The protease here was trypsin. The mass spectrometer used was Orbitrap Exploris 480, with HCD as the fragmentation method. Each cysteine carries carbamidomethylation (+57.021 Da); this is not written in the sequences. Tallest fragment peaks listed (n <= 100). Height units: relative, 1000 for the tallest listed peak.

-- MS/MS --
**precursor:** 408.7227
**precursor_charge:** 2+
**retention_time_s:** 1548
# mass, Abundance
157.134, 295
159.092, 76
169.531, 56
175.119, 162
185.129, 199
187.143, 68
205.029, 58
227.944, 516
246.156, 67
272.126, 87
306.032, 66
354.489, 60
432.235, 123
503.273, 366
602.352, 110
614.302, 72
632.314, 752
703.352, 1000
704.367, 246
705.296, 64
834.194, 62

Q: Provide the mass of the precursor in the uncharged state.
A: In daltons, 815.431, from (m/z − 1.00728) × 2.

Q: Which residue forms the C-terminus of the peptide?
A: Arginine [R].

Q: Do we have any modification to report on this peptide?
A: Negative.

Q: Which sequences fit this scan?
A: IAEAWAR (0.99)

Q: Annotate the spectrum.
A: 175.119 (y1), 246.156 (y2), 432.235 (y3), 503.273 (y4), 632.314 (y5), 703.352 (y6), 185.129 (b2), 614.302 (y5-H2O), 157.134 (a2), 272.126 (int. AEA), 159.092 (imm(W))

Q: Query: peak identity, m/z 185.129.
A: That's b2 at m/z 185.129, in other words the first 2 residues (IA), charge 1+.

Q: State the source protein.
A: Tubulin alpha-1A chain (Tuba1a, P68369, Mus musculus), residues 384 to 390 (not unique: other genes encoding it, 27).

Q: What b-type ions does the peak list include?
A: b2.

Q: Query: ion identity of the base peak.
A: The ion y6 gives the peak at m/z 703.352; it corresponds to the last 6 residues (AEAWAR), charge 1+.